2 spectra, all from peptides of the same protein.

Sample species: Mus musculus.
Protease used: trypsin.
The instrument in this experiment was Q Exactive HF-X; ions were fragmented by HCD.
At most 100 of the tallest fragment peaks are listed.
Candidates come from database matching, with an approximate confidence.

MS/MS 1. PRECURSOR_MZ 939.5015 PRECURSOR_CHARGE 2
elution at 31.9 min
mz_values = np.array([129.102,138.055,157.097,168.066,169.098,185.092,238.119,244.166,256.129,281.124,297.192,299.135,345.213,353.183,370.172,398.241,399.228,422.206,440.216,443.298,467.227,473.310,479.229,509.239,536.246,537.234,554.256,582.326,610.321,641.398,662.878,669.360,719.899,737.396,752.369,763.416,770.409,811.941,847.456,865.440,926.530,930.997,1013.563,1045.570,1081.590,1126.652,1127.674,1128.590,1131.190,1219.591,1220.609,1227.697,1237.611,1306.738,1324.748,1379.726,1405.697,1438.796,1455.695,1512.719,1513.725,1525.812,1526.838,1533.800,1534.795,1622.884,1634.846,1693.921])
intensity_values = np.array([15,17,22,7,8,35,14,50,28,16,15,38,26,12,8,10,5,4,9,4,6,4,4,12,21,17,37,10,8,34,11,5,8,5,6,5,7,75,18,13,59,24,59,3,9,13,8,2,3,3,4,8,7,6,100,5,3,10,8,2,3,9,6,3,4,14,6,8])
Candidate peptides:
  SPAPSNPTLSPSTPAKTPK - 99%
Peak labels: 129.102 y1-H2O, 157.097 a2, 169.098 int PA, 185.092 b2, 238.119 b3-H2O, 244.166 y2, 256.129 b3, 281.124 int PSN-H2O, 297.192 int PAK, 299.135 int PSN, 345.213 y3, 353.183 b4, 370.172 int APSN, 398.241 int TPAK, 422.206 b5-H2O, 440.216 b5, 467.227 int PAPSN, 473.310 y4, 536.246 b6-H2O, 537.234 b6-NH3, 554.256 b6, 582.326 int PSTPAK, 610.321 int PSNPTL, 641.398 y6, 662.878 y13++, 719.899 y14++, 763.416 y15++, 811.941 y16++, 847.456 y17++, 865.440 b9, 926.530 y9, 930.997 p-NH3++, 1013.563 y10, 1126.652 y11, 1219.591 b13-H2O, 1227.697 y12, 1237.611 b13, 1306.738 y13-H2O, 1324.748 y13, 1405.697 b15, 1438.796 y14, 1525.812 y15, 1533.800 b16, 1534.795 b16 13C, 1622.884 y16, 1634.846 b17, 1693.921 y17

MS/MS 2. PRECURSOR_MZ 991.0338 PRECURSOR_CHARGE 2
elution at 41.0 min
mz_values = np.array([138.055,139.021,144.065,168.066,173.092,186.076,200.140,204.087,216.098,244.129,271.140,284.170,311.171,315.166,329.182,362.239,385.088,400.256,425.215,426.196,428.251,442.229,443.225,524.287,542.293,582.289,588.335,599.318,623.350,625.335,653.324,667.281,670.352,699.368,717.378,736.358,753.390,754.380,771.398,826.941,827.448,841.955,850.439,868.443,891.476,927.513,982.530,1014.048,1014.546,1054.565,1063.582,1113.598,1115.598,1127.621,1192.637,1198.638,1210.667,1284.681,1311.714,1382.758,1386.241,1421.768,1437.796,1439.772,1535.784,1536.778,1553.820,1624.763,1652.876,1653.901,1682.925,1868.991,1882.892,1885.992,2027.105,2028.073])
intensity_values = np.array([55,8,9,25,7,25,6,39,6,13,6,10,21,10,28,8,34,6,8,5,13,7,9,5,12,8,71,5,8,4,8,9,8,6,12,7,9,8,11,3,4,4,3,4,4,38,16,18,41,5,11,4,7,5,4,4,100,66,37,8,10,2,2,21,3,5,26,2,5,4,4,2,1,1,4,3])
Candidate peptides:
  LSQVNGATPVSPIEPESKK - 99%
Peak labels: 173.092 int AT, 216.098 int SQ, 271.140 int VNG, 311.171 b3-H2O, 315.166 int SQV, 329.182 b3, 362.239 y3, 400.256 a4, 428.251 b4, 442.229 int PESK, 524.287 b5-H2O, 542.293 b5, 582.289 b6-NH3, 588.335 y5, 599.318 b6, 653.324 b7-NH3, 670.352 b7, 699.368 y6-H2O, 717.378 y6, 753.390 b8-H2O, 754.380 b8-NH3, 771.398 b8, 826.941 y16++, 827.448 y16++ 13C, 850.439 b9-H2O, 927.513 y8, 1014.546 y9, 1210.667 y11, 1311.714 y12, 1382.758 y13, 1421.768 y14-H2O, 1439.772 y14, 1536.778 y15-NH3, 1553.820 y15, 1652.876 y16

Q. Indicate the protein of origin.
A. Myb-binding protein 1A (Mybbp1a, Q7TPV4).

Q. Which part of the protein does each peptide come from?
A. SPAPSNPTLSPSTPAKTPK (1244-1262), LSQVNGATPVSPIEPESKK (1270-1288).

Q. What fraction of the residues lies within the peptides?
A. The peptides cover 38 of the 1344 residues, i.e. 3%.